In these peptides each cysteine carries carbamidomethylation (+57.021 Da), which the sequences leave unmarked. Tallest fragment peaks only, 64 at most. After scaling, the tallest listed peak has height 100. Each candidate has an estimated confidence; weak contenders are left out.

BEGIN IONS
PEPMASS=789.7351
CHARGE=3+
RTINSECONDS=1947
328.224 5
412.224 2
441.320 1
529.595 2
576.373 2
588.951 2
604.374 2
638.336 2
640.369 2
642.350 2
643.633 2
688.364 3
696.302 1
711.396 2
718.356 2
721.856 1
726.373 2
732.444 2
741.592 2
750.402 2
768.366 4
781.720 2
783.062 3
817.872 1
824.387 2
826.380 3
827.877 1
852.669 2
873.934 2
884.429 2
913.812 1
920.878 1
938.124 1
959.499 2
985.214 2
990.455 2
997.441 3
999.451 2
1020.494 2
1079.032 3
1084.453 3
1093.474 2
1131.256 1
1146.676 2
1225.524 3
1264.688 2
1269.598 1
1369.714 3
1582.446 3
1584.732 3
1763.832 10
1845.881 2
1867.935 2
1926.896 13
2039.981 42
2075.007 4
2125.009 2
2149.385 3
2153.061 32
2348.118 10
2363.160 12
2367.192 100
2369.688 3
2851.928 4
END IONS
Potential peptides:
- TLIIYLDKVSHSEDDCLAFK	high
PTMs: only the fixed ones
Elemental formula: C106H167N25O34S
Calculated monoisotopic mass: 2366.1828 Da
Mass error: +0.3 ppm
Matched intensity: 66%
Backbone bonds with an ion: 10 of 19
Protein: Complement C3 (C3, P01024)
Residues: 1443-1462
Species: Homo sapiens
Measured neutral mass: 2366.183 Da
Cleavage: one end was not made by the enzyme
Labelled peaks: {"y5": 638.34, "y8": 997.44, "y9": 1084.45, "y13++": 768.37, "y15": 1763.83, "y16": 1926.90, "y17": 2039.98, "y17++": 1020.49, "y18": 2153.06, "y18+++": 718.36, "b3": 328.22, "b5": 604.37, "b10": 1146.68, "b13++": 750.40, "a5": 576.37, "precursor": 2367.19}

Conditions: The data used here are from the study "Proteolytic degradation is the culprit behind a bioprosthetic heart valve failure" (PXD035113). Taxon: Homo sapiens. Cleavage enzyme: trypsin. The mass spectrometer used for acquisition was maXis.